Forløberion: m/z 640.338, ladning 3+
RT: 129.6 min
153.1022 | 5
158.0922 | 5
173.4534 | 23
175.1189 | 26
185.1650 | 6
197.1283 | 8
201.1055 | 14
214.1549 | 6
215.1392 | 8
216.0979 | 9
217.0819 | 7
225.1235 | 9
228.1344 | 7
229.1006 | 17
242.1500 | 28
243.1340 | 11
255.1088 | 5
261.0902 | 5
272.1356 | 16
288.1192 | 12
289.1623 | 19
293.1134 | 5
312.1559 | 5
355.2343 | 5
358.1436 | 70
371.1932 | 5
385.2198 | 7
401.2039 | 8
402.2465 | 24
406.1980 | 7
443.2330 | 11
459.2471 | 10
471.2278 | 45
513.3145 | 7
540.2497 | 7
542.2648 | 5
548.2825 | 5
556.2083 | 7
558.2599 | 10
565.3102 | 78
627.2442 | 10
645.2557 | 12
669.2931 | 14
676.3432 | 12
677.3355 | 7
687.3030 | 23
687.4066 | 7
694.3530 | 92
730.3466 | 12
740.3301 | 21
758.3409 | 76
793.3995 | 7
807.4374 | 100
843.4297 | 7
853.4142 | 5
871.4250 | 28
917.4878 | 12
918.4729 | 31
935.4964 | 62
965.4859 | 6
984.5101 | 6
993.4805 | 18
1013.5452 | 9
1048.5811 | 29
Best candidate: PMEISEAILQLEYLNR
How sure: 99%
Competing matches: none
Modified residues: none
Theoretical neutral mass: 1917.9870 Da
Intensity explained: 87%
Backbone bonds with an ion: 14 of 15
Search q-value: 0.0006
Protein match: Ribosome hibernation promoting factor (raiA, D5RD85)
Location: 137-152
Species: Fusobacterium nucleatum
Residues whose order the peaks leave open: P1-M2
Assigned peaks: y1-NH3 at 158.0922, y1 at 175.1189, a2 at 201.1055, internal LQ-CO at 214.1549, internal EI-CO at 215.1392, internal SE at 217.0819, internal EI-H2O at 225.1235, internal LN at 228.1344, b2 at 229.1006, internal LQ at 242.1500, internal EI at 243.1340, internal ME at 261.0902, y2-NH3 at 272.1356, internal SEA at 288.1192, y2 at 289.1623, internal EY at 293.1134, internal ILQ at 355.2343, b3 at 358.1436, internal QLE at 371.1932, y3-NH3 at 385.2198, internal ISEA at 401.2039, y3 at 402.2465, internal LEY at 406.1980, a4 at 443.2330, y7-H2O²⁺ at 459.2471, b4 at 471.2278, b5-H2O at 540.2497, y4-NH3 at 548.2825, b5 at 558.2599, y4 at 565.3102, b6-H2O at 669.2931, y5-H2O at 676.3432, b6 at 687.3030, y5 at 694.3530, a7 at 730.3466, b7-H2O at 740.3301, b7 at 758.3409, y6 at 807.4374, a8 at 843.4297, b8-H2O at 853.4142, b8 at 871.4250, y7-H2O at 917.4878, y7-NH3 at 918.4729, y7 at 935.4964, b9 at 984.5101, y8 at 1048.5811

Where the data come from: Organism: Fusobacterium nucleatum subsp. nucleatum ATCC 23726. Conditions of this sample: strain: ATCC 23726; material: cells; genome: NZ_CP028109.1. Proteins were digested with trypsin. The instrument was Orbitrap Fusion, and the fragmentation method was HCD.